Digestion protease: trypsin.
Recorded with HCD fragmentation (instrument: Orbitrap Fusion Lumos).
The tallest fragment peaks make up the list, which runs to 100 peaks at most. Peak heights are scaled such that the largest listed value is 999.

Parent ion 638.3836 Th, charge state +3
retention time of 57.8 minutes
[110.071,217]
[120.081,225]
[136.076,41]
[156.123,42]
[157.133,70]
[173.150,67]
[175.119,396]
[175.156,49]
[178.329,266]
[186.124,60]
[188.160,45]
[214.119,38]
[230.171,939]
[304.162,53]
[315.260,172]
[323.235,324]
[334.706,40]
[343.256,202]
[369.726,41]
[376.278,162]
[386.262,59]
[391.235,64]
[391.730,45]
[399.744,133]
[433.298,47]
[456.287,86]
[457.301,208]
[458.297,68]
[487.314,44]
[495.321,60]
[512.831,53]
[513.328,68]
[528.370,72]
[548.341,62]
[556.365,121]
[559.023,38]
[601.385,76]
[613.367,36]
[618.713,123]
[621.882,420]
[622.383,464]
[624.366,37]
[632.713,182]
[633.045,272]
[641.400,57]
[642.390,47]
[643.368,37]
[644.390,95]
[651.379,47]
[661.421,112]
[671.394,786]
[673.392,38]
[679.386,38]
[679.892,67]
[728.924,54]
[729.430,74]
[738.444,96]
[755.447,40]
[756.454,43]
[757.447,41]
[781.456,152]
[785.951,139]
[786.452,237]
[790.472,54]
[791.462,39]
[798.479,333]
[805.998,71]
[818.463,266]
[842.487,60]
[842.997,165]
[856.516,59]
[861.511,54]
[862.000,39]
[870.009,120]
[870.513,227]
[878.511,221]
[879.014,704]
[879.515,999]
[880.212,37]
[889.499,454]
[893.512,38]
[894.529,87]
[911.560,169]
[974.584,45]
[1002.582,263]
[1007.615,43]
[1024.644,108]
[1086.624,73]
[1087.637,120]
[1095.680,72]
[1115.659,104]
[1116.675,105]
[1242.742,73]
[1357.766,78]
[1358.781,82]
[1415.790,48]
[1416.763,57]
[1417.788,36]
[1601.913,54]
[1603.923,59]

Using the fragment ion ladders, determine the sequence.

Precursor neutral mass is 1912.129 Da (m/z 638.3836, charge state 3+).

y ions: C-terminus first, starting mass water plus a proton (19.018):
y1 175.119: +156.101 = R
y2 304.162: +129.043 = E
y3 661.421: +357.259 = K(+229.16)
y4 798.479: +137.058 = H
y5 911.560: +113.081 = L/I
y6 1024.644: +113.084 = L/I
y7 1095.680: +71.036 = A
y8 1242.742: +147.062 = F
y9 1357.766: +115.024 = D
Subtracting the last y ion from MH+: 555.37 = a gap of unknown composition

The b ions, taken from the N-terminus, build up from a proton (1.007):
b1 343.256: +342.249 = L/I with the terminal +229.16
b2 457.301: +114.045 = N
b3 556.365: +99.064 = V
b4 671.394: +115.029 = D
b5 818.463: +147.069 = F
b6 889.499: +71.036 = A
b7 1002.582: +113.083 = L/I
b8 1115.659: +113.077 = L/I

With a calculated mass of 1912.130 Da, (tmt)-LNVDFALIHK(tmt)ER is the matched peptide. Telling L from I takes more than these masses.

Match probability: 0.99
Peaks accounted for:
intact tag	230.171
b4	671.394
y8++ isotope	622.383
b6	889.499
y8++	621.882
y1	175.119
y4	798.479
precursor-NH3+++ isotope	633.045
b5	818.463
b7	1002.582
y11++ isotope	786.452
b11++ isotope	870.513
imm. F	120.081
imm. H	110.071
b2	457.301
b1	343.256
precursor-NH3+++	632.713
a1	315.260
y5	911.560
y4-NH3	781.456
y11++	785.951
y4++	399.744
b3	556.365
b11++	870.009
y3	661.421
y6	1024.644
b8	1115.659
y3-NH3	644.390
y5-NH3	894.529
y5++	456.287
y9 isotope	1358.781
y9	1357.766
y10++ isotope	729.430
y8	1242.742
y7	1095.680
a3	528.370
y6++ isotope	513.328
y4-NH3++	391.235
y7++	548.341
int HK(tmt)	495.321
int NV-CO	186.124
b11-NH3++	861.511
y10++	728.924
a5	790.472
y2	304.162
y6++	512.831
a7	974.584
y6-NH3	1007.615
y9++	679.386
int NV	214.119
int HK(tmt)E	624.366
y8-NH3++	613.367